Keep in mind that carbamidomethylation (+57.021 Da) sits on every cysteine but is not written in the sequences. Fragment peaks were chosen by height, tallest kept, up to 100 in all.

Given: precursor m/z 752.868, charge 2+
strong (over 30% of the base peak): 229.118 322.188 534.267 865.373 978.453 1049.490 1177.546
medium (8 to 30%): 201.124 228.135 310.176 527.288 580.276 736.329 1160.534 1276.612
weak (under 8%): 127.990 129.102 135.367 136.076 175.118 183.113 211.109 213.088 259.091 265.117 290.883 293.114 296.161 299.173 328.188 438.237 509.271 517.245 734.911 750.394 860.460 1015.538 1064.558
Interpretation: EVVQALESDPDFR (99%)
Theoretical neutral mass: 1503.7205 Da
Intensity explained: 92%
Order not fixed by the main ion series: E1-V2, S8-D9, P10-D11
Assignments: 175.118 is y1+, 201.124 is a2+, 211.109 is b2-H2O+, 213.088 is internal DP, 228.135 is internal VQ, 229.118 is b2+, 299.173 is internal VQA, 310.176 is b3-H2O+, 322.188 is y2+, 328.188 is b3+, 438.237 is b4-H2O+, 509.271 is b5-H2O+, 517.245 is y4-NH3+, 527.288 is b5+, 534.267 is y4+, 580.276 is y10-H2O++, 736.329 is y6+, 865.373 is y7+, 978.453 is y8+, 1049.490 is y9+, 1160.534 is y10-NH3+, 1177.546 is y10+, 1276.612 is y11+

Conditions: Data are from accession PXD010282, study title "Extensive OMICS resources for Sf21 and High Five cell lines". The study's record names Spodoptera frugiperda and Trichoplusia ni. Proteins were digested with trypsin. Fragment m/z values are singly charged equivalents where a charge could be assigned, and as recorded otherwise.